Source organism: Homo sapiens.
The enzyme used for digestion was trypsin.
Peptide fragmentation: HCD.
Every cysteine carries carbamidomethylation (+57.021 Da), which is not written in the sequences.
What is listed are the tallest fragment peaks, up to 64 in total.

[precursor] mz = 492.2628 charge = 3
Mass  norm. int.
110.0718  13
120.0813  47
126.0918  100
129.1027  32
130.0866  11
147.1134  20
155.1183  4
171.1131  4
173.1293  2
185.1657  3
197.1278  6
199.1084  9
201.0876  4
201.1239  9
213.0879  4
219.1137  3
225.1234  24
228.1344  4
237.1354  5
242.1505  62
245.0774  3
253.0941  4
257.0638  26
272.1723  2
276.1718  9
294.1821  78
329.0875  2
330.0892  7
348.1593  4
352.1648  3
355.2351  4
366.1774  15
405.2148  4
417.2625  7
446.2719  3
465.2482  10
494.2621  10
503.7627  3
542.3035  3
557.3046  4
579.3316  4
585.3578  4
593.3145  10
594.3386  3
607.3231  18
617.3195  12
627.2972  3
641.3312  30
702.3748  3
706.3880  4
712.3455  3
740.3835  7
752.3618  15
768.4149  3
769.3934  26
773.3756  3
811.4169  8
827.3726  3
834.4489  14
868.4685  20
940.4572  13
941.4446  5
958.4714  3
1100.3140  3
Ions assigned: 110.0718: Imm-H, 120.0813: Imm-F, 129.1027: y1-H2O, 130.0866: y1-NH3, 147.1134: y1, 201.0876: internal-AE, 219.1137: internal-FA, 225.1234: b2-NH3, 228.1344: internal-VQ, 237.1354: internal-HV, 242.1505: b2, 253.0941: internal-DH, 276.1718: y2-H2O, 294.1821: y2, 348.1593: internal-FAE, 352.1648: internal-DHV, 355.2351: b3, 366.1774: internal-LDH, 405.2148: y3-H2O, 465.2482: internal-LDHV, 494.2621: y4, 607.3231: b5, 617.3195: y10^2, 641.3312: y5, 706.3880: b6, 752.3618: y6-NH3, 769.3934: y6, 834.4489: b7
Sequences that fit: {"(ac)-AKLDHVQFAEFK": "95%"}
Theoretical neutral mass: 1473.7616 Da | Bond coverage: 8 of 11 | Measured neutral mass: 1473.767 Da